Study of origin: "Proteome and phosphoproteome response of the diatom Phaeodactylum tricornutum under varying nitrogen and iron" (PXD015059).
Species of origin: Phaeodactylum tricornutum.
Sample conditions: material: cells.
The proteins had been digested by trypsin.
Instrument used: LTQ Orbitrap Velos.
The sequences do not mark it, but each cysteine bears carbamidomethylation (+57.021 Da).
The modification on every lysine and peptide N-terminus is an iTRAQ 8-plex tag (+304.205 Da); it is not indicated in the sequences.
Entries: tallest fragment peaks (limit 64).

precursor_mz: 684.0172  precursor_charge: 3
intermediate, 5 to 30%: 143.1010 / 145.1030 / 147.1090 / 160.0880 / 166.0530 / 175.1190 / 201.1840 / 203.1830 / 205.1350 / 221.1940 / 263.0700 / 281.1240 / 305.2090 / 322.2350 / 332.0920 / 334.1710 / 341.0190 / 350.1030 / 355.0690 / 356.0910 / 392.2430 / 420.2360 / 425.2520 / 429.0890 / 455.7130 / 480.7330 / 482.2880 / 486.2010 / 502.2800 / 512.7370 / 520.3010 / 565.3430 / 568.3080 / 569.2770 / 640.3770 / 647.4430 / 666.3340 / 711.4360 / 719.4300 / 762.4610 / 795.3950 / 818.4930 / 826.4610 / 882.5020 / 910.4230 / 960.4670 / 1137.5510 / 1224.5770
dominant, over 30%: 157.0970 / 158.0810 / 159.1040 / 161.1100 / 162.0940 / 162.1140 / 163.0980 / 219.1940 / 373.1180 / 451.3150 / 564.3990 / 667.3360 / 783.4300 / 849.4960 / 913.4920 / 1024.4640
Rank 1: SQM(ox)QDNISDM(ox)LK
Estimated confidence: very high
Elemental formula: C70[13C]14H144N22[15N]2O30S2; Theoretical neutral mass: 2049.0332 Da; Precursor error: -1.7 ppm; Share of listed intensity explained: 35%; Bonds covered: 11 of 11; From protein: V-SNARE coiled-coil homology domain-containing protein (PTTT1_LOCUS37370, A0A8J9X618); Location: 81-92; Species: Phaeodactylum tricornutum; Order taken from the database: none
Assigned peaks:
305.21 tag ion
332.09 SDM(ox)-H2O internal
350.10 SDM(ox) internal
392.24 b1
451.32 y1
520.30 b2
564.40 y2
667.34 b3
711.44 y3
762.46 y4-CH4SO
795.40 b4
826.46 y4
849.50 y5-CH4SO
910.42 b5
913.49 y5
960.47 b6-CH4SO
1024.46 b6
1137.55 b7
1224.58 b8